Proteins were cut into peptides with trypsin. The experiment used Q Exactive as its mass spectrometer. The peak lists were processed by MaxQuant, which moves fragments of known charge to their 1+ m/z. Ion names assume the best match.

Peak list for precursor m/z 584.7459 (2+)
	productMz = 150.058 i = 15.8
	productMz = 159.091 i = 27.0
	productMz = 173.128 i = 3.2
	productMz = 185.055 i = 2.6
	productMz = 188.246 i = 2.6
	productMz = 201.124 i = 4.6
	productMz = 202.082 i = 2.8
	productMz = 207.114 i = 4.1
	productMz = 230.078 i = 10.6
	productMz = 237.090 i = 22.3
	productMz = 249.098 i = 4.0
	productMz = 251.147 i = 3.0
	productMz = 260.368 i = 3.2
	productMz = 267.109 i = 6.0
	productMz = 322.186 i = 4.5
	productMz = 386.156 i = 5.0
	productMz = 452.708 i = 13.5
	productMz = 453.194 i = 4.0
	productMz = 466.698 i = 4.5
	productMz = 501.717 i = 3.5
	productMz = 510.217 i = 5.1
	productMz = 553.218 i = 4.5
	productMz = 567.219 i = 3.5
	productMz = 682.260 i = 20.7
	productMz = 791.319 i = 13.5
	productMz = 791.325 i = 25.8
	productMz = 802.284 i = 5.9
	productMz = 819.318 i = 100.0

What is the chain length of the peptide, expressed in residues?
9 residues long.

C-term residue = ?
Residue: methionine (M).

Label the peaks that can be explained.
y1+ 150.058; y2+ 237.090; b2+ 230.078; b4+ 553.218; b5+ 682.260; b6+ 819.318; b7++ 466.698; b8++ 510.217; b6-NH3+ 802.284; a2+ 202.082; a6+ 791.319; internal IS-CO 173.128; internal IS 201.124; internal HE-H2O 249.098; internal HE 267.109; imm. W 159.091

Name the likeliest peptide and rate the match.
- DNWHEHISM (prob. 99%)

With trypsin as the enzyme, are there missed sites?
There are none.

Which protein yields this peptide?
Serine/threonine-protein kinase/endoribonuclease IRE2 (ERN2, Q76MJ5), residues 821 to 829.

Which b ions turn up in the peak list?
b2, b4, b5, b6, b7 and b8.

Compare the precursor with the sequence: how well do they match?
Error in ppm: +0.4 (calculated m/z 584.7456).